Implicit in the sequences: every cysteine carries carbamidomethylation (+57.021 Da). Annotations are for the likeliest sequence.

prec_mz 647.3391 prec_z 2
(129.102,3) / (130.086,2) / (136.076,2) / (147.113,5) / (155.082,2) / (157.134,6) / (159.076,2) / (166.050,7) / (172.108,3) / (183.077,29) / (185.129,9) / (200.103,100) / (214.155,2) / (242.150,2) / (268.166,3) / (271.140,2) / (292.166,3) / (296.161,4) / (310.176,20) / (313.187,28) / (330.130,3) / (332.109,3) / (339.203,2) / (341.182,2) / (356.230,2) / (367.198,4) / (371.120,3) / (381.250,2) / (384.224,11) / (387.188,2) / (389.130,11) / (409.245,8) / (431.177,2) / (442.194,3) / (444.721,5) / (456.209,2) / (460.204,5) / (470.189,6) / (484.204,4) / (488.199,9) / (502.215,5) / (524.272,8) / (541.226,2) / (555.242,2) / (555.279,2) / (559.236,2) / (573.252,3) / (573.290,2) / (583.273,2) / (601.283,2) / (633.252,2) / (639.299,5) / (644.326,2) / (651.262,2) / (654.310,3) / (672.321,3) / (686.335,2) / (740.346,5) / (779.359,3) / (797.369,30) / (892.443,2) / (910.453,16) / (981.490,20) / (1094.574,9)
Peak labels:
147.11  y1+ +K
310.18  y2+ +Y
409.25  y3+ +V
524.27  y4+ +D
639.30  y5+ +D
740.35  y6+ +T
797.37  y7+ +G
910.45  y8+ +I
981.49  y9+ +A
1094.57  y10+ +I
200.10  b2+ +AQ
313.19  b3+ +I
384.22  b4+ +A
129.10  y1-H2O+
130.09  y1-NH3+
292.17  y2-H2O+
779.36  y7-H2O+
892.44  y8-H2O+
183.08  b2-NH3+
296.16  b3-NH3+
367.20  b4-NH3+
172.11  a2+
356.23  a4+
157.13  internal IA-CO
159.08  internal GT
185.13  internal IA
214.16  internal QI-CO
242.15  internal QI
330.13  internal DDV
332.11  internal TDD
387.19  internal IGTD
389.13  internal GTDD
431.18  internal TDDV
136.08  imm. Y
ID: AQIAIGTDDVYK (prob. 0.99)
Mods: none; Chemical formula: C57H92N14O20; Theoretical neutral mass: 1292.6612 Da; Explained intensity: 80%; Neutral mass: 1292.664 Da

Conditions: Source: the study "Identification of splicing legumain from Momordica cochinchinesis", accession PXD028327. The sample derives from Momordica cochinchinensis. Conditions of this sample: material: seed; extract: purified legumain fraction, SDS-PAGE gel band. Cleaved with trypsin. How were the spectra acquired? On LTQ Orbitrap Elite, using HCD.